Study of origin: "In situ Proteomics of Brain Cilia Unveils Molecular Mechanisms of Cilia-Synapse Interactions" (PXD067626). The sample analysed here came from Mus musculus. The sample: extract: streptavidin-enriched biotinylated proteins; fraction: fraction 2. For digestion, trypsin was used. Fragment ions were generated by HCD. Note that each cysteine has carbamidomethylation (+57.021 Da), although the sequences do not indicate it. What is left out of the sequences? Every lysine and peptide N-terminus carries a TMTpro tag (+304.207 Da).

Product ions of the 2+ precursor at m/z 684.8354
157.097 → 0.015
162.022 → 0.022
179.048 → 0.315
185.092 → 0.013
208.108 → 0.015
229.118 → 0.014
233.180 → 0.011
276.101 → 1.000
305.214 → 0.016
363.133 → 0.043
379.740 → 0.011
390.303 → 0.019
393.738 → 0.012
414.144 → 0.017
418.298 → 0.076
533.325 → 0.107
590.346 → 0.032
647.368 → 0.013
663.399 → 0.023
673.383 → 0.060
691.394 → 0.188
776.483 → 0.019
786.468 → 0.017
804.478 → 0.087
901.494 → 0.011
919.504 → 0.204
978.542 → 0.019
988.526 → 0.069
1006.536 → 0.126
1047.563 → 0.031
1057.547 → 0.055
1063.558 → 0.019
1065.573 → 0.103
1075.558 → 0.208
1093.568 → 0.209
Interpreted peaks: int. SP-CO (157.10), y1 (179.05), int. SP (185.09), int. ID (229.12), y2 (276.10), cleaved tag (305.21), y3 (363.13), a1 (390.30), b1 (418.30), b2 (533.33), b3 (590.35), a4 (663.40), b4-H2O (673.38), b4 (691.39), a5 (776.48), b5-H2O (786.47), b5 (804.48), b6-H2O (901.49), b6 (919.50), a7 (978.54), b7-H2O (988.53), b7 (1006.54), a8 (1065.57), b8-H2O (1075.56), b8 (1093.57)
Peptide matches: {"IDGTIDSSPC": 0.99}
Modified residues: only the fixed ones
Mass error: -0.1 ppm
Intensity explained: 94%
Bonds covered: 9 of 9
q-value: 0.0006
Source protein: Ryanodine receptor 2 (Ryr2, E9Q401)
Protein positions: 1273-1282
Measured neutral mass: 1367.656 Da